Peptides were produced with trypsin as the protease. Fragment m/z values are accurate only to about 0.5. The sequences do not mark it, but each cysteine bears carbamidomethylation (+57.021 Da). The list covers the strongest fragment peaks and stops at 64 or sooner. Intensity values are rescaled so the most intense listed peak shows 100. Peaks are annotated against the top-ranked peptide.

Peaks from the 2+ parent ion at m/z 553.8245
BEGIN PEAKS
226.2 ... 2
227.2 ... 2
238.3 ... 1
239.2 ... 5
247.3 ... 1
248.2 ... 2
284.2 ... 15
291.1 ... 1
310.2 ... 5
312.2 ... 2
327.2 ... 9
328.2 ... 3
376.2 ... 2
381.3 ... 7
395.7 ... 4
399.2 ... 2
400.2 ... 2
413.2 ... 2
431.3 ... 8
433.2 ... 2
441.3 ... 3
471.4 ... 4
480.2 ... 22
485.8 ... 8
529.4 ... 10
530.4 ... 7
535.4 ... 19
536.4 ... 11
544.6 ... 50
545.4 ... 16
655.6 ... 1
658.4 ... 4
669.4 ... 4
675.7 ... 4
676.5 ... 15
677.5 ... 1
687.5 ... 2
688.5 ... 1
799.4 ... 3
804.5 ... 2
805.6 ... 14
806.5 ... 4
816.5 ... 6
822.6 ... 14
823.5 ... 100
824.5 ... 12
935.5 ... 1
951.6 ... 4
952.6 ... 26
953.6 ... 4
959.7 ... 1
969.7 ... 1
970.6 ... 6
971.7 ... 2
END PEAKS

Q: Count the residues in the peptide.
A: Residue count: 8.

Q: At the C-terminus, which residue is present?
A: Lysine (K)

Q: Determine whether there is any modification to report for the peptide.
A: Yes; a heavy SILAC label on K2, a heavy SILAC label on K7 and a heavy SILAC label on K8.

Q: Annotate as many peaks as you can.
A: b2 (284.2); b3-H2O (413.2); b3 (431.3); y7^2 (480.2); y4-H2O (529.4); prec-H2O^2 (544.6); y5-H2O (658.4); y5 (676.5); y5 M+1 (677.5); b6-NH3 (799.4); y6-H2O (805.6); b6 (816.5); y6 (823.5); y6 M+1 (824.5); b7 (952.6); b7 M+1 (953.6)

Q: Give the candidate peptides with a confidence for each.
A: FK(+8)FEQQK(+8)K(+8)
Assignment confidence: 99%

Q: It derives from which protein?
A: Translation initiation factor IF-3 (infC, A6QHL4), residues 69 to 76.